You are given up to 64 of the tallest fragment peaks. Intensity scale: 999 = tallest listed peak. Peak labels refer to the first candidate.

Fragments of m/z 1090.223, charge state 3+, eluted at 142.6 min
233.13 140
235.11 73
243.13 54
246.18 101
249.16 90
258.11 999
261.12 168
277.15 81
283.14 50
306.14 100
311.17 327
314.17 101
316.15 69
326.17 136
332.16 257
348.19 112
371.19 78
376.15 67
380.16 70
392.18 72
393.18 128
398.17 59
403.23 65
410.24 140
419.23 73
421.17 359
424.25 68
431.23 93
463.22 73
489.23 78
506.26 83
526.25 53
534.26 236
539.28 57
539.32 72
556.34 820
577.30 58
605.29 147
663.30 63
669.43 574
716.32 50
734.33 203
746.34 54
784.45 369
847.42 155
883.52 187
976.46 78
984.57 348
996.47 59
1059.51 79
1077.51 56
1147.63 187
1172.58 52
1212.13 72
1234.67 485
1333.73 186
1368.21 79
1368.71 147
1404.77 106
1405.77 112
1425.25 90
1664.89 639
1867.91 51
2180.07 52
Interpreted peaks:
- 233.13: int(PY-28)
- 235.11: int(AY)
- 243.13: int(EL)
- 246.18: y2
- 249.16: int(YL-28)
- 258.11: b3
- 261.12: int(PY)
- 277.15: int(YL)
- 306.14: int(AAY)
- 311.17: int(PNV)
- 314.17: int(LAE)
- 316.15: int(TVD)
- 326.17: int(DLP)
- 332.16: int(PYA)
- 348.19: int(AYL)
- 393.18: a4
- 410.24: int(PNVV)
- 419.23: int(AAYL)
- 421.17: b4
- 424.25: int(LPNV)
- 431.23: int(PYAV)
- 506.26: a5
- 534.26: b5
- 539.32: y5-17
- 556.34: y5
- 577.30: a6
- 605.29: b6
- 669.43: y6
- 716.32: b7-18
- 734.33: b7
- 784.45: y7
- 847.42: b8
- 883.52: y8
- 976.46: b9
- 984.57: y9
- 1077.51: b10
- 1147.63: y10
- 1172.58: b11-18
- 1234.67: y11
- 1333.73: y12
- 1368.21: y25^2
- 1368.71: y25^2+i
- 1404.77: y13
- 1405.77: y13+i
- 1664.89: y15
Ranking:
1) DAAYLAELETLDNGKPYAVSYTVDLPNVVK (prob. 99%)
Elemental formula: C148H230N34O49
Theoretical neutral mass: 3267.6551 Da
Matched intensity: 88%
Species: Dicentrarchus labrax
Observed mass: 3267.647 Da

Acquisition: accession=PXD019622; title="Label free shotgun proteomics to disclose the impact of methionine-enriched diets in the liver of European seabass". The material is from Dicentrarchus labrax. Sample conditions: material: liver; time: 85 days of feeding. Proteins were cut into peptides with trypsin. Instrument = Q Exactive.